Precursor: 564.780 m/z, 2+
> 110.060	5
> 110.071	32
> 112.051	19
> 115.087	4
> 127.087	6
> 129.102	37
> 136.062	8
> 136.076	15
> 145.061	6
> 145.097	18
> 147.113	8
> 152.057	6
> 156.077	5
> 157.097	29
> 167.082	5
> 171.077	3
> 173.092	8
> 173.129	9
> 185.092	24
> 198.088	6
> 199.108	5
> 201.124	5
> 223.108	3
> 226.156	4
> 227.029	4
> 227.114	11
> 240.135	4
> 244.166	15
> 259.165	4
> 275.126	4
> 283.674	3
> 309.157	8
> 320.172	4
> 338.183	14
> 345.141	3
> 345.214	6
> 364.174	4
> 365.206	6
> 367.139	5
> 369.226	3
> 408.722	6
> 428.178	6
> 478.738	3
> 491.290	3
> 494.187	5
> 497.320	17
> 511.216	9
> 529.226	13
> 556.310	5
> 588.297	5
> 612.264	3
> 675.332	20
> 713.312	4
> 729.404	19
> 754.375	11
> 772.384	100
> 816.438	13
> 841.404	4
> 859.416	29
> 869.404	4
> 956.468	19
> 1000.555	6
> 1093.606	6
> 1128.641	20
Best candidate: ATPSPSNETPK (prob. 0.99)
Chemical formula: C47H77N13O19 | Calculated mass: 1127.5459 Da | Bond coverage: 8 of 10 | Protein: Myristoylated alanine-rich C-kinase substrate (MARCKS, P29966) | Residues: 142-152 | Precursor neutral mass: 1127.545 Da | Stretches of unproven order: A1-T2, N7-E8
Fragment ions: [(129.102, "y1-18"), (145.097, "a2"), (147.113, "y1"), (173.092, "b2"), (226.156, "y2-18"), (244.166, "y2"), (345.141, "NET internal"), (345.214, "y3"), (428.178, "PSNE internal"), (478.738, "y9^2"), (529.226, "PSNET internal"), (588.297, "y5"), (612.264, "PSPSNE internal"), (675.332, "y6"), (754.375, "y7-18"), (772.384, "y7"), (841.404, "y8-18"), (859.416, "y8"), (956.468, "y9")]

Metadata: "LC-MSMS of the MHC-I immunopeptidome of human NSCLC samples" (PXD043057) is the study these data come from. Derived from Homo sapiens. Sample conditions: material: lung tumor tissue; clinical group: non-small cell lung carcinoma; extract: MHC class I immunoprecipitation (W6/32), eluted peptides. No protease step here; the peptides were measured undigested. The peptides were measured on orbitrap.